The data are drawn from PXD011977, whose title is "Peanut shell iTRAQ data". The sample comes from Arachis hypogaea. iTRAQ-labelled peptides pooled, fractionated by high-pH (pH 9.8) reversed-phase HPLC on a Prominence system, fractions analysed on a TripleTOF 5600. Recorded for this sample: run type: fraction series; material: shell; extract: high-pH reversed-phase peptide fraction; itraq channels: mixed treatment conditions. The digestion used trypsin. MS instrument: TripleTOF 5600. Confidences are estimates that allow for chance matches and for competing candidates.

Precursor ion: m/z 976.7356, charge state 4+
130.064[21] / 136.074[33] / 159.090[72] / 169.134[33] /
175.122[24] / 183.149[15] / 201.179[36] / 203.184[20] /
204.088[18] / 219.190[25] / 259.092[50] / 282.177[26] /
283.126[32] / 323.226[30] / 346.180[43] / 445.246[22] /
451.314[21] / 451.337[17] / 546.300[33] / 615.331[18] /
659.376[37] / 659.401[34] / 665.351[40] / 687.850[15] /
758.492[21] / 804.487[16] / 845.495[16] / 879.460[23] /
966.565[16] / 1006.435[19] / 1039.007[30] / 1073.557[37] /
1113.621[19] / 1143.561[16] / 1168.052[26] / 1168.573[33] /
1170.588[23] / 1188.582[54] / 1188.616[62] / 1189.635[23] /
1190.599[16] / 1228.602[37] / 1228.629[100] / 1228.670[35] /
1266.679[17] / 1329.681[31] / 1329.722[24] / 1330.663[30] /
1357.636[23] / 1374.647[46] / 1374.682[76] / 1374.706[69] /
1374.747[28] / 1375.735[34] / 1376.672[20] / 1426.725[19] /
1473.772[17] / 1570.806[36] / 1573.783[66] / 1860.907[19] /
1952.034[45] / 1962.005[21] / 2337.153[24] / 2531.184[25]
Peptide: [iTRAQ8plex]-YRPSSAFN[Deamidated]TPFWTTNSGNPVWN[Deamidated]NNSVLTVGNR, 0.70; alternatively [iTRAQ8plex]-YRPSSAFN[Deamidated]TPFWTTNSGNPVWNNN[Deamidated]SVLTVGNR, 0.15
The doubt is over which residue is modified.
Taxon: Arachis hypogaea | Neutral mass: 3902.913 Da
Fragment matches for the leading candidate:
- Y immonium, 136.074
- W immonium, 159.090
- y1+, 175.122
- y3+, 346.180
- y4+, 445.246
- y5+, 546.300
- y6+, 659.376
- b9++, 665.351
- y12++, 687.850
- y8+, 845.495
- y10+, 1073.557
- b7+, 1113.621
- y11-H2O+, 1170.588
- y11+, 1188.582
- b8+, 1228.629
- b9+, 1329.681
- y12-NH3+, 1357.636
- y12+, 1374.682
- b10+, 1426.725
- y13+, 1473.772
- y14+, 1570.806
- b11+, 1573.783
- b13+, 1860.907
- b14+, 1962.005